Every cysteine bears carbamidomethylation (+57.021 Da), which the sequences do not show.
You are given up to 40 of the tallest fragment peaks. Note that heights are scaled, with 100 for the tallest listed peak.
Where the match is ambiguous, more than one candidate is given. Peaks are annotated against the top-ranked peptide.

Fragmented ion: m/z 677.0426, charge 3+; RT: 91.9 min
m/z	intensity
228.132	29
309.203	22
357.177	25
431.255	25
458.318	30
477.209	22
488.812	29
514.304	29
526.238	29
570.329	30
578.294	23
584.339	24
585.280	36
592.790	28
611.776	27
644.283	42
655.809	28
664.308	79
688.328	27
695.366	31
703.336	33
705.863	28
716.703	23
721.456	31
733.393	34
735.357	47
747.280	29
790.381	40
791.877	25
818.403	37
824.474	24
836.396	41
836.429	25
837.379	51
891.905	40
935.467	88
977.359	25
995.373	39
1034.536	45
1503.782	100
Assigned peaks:
| m/z | ion |
|---|---|
| 664.308 | y(5) |
| 735.357 | y(6) +A |
| 836.396 | y(7) +T |
| 935.467 | y(8) +V |
| 1034.536 | y(9) +V |
| 228.132 | b(2) +IN |
| 695.366 | y(12)-H2O++ |
| 570.329 | int PPLYV |
Candidate: INLIAPPLYVVTATCLDR
Estimated probability: 90%
Modified residues: only the fixed ones
Elemental formula: C92H153N23O26S
Error: -0.9 ppm
Share of listed intensity explained: 27%
Backbone bonds with an ion: 6 of 17
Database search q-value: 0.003
Observed mass: 2028.106 Da
Residues whose order the peaks leave open: I1-N2, L3-Y9, T14-R18

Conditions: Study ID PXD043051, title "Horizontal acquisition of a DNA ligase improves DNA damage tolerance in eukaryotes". Sampled organism(s): Adineta vaga. The protein sample was treated with trypsin for digestion. These spectra were measured on timsTOF Pro.